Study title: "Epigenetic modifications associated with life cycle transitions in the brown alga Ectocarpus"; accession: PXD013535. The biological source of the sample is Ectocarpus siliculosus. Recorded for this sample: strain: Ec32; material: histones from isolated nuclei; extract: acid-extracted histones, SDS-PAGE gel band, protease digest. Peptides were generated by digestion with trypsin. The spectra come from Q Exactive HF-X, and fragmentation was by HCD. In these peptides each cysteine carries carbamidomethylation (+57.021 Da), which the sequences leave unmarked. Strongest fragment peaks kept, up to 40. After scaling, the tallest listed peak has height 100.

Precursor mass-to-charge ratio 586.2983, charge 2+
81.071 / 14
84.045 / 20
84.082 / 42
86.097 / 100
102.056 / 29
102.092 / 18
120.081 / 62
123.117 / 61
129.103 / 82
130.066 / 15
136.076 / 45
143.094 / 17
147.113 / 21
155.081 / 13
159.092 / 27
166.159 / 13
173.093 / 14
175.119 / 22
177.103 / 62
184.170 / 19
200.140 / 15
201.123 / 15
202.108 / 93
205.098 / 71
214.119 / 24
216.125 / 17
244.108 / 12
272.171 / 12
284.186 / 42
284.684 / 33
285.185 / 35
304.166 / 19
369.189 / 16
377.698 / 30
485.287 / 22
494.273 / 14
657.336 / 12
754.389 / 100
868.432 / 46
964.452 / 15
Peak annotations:
m/z 175.119: y1
m/z 494.273: y4
m/z 657.336: y5
m/z 754.389: y6
m/z 377.698: y6++
m/z 868.432: y7
m/z 205.098: b2
m/z 304.166: b3
m/z 369.189: y6-NH3++
m/z 177.103: a2
m/z 120.081: imm. F
m/z 136.076: imm. Y
Sequences that fit:
1) GFVNPYTAFR, 99%
Modifications: none
Elemental formula: C56H78N14O14
Calculated mass: 1170.5822 Da
Precursor error: -0.1 ppm
Share of listed intensity explained: 37%
Bond coverage: 6 of 9
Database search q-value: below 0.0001
Source protein: Uncharacterized protein (Esi_0108_0030, D7FHG6)
Measured neutral mass: 1170.582 Da